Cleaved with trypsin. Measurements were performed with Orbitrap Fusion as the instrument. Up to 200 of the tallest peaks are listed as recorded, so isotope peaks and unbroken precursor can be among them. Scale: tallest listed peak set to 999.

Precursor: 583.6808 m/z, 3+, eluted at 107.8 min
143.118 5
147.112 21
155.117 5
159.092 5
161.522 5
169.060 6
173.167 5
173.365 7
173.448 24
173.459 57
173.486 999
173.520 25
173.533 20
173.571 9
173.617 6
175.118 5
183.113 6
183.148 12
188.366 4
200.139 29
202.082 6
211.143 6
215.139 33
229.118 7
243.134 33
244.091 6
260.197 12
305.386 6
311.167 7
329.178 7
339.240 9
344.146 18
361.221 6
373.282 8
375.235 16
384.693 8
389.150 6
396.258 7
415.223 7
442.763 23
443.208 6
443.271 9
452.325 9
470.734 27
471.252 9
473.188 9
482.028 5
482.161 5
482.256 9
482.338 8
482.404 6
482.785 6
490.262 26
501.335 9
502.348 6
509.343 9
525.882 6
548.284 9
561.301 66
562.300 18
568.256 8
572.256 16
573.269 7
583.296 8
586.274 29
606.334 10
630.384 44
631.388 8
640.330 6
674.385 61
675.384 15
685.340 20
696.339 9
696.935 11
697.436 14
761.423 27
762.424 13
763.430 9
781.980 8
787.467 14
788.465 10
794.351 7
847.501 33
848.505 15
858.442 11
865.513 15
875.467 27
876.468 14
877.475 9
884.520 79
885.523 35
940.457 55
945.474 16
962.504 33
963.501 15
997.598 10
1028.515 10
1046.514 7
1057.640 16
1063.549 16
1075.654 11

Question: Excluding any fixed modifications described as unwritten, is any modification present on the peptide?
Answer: No.

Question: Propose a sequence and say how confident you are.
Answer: EGGLGPLKIPLLADVTR
Confidence: 0.99

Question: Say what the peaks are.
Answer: 169.060 b2-H2O+, 175.118 y1+, 244.091 b3+, 329.178 y6-NH3++, 339.240 internal PLK, 375.235 y3+, 396.258 internal GPLK, 442.763 y8++, 452.325 internal PLKI, 490.262 y4+, 561.301 y5+, 562.300 y5+ isotope, 630.384 b13++, 674.385 y6+, 675.384 y6+ isotope, 696.935 y13++, 697.436 y13++ isotope, 781.980 y15++, 787.467 y7+, 788.465 y7+ isotope, 847.501 b9-H2O+, 848.505 b9-H2O+ isotope, 865.513 b9+, 884.520 y8+, 885.523 y8+ isotope, 997.598 y9+, 1057.640 b11-H2O+, 1075.654 b11+
Another precursor seems to contribute: LELDDVTSNMEQIIK [z=3] - 147.112 y1+, 243.134 b2+, 260.197 y2+, 373.282 y3+, 586.274 b5+, 685.340 b6+, 761.423 y6+, 875.467 y7+, 962.504 y8+, 1063.549 y9+